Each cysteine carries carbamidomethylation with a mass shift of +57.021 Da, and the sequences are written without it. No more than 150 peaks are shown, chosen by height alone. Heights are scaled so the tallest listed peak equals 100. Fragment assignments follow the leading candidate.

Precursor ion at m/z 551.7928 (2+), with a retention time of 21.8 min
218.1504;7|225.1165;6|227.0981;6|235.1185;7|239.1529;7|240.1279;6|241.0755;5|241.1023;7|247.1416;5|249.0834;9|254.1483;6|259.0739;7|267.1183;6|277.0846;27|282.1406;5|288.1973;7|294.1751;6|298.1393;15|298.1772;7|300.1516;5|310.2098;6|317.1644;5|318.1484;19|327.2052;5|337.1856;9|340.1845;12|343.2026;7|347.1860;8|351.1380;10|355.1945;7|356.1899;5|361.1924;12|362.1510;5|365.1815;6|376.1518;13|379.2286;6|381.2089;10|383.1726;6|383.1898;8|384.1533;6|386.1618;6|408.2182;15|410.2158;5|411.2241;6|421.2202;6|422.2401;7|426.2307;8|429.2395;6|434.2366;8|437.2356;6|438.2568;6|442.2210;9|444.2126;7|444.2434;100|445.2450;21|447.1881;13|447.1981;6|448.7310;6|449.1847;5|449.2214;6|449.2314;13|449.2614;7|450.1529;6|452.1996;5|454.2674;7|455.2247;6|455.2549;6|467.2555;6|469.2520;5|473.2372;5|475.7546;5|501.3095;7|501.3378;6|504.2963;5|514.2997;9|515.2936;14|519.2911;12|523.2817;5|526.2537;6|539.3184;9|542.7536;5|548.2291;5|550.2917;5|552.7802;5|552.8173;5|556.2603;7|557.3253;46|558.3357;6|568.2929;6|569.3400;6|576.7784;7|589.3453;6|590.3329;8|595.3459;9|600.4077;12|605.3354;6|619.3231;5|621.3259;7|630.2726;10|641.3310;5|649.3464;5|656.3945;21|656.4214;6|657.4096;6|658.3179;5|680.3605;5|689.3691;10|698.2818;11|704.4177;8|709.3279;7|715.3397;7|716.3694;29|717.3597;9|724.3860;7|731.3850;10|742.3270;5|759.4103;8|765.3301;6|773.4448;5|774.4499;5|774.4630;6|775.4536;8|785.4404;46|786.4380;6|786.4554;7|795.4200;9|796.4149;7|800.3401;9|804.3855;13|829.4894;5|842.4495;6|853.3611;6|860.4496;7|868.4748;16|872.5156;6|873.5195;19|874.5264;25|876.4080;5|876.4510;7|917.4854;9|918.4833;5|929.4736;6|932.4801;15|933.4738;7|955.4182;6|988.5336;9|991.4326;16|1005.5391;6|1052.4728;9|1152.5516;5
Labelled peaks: y(2) (218.1504), y(3) (347.1860), y(4) (444.2434), y(5) (557.3253), y(6) (656.3945), y(7) (785.4404), y(8) (932.4801), y(9)++ (523.2817), b(3) (318.1484), b(4) (447.1881), y(4)-H2O (426.2307), y(5)-H2O (539.3184), y(8)-CH4SO (868.4748), b(3)-CH4SO (254.1483), b(4)-CH4SO (383.1898), b(6)-CH4SO (595.3459), b(6)-H2O (641.3310), int PEA (298.1393), int VLP (310.2098), int LPE (340.1845), int M(ox)EV (376.1518), int LPEA (411.2241), y(4) isotope (445.2450), y(7) isotope (786.4380)
Possible identities:
* GLM(ox)EVLPEAK	99%
Chemical formula: C48H83N11O16S | Monoisotopic mass: 1101.5740 Da | Explained intensity: 31% | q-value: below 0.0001 | Protein match: ADP-ribosylhydrolase ARH1 (Adprh, P54923) | Residues: 199-208 | Protein's organism: Mus musculus | Observed mass: 1101.571 Da | Order not shown by the fragments: A9-K10

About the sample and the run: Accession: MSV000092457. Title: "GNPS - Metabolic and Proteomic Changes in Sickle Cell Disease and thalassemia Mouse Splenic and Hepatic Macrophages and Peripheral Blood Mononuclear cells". Biological source: Mus musculus. The proteins had been digested by trypsin. Instrument for these spectra: timsTOF Pro 2.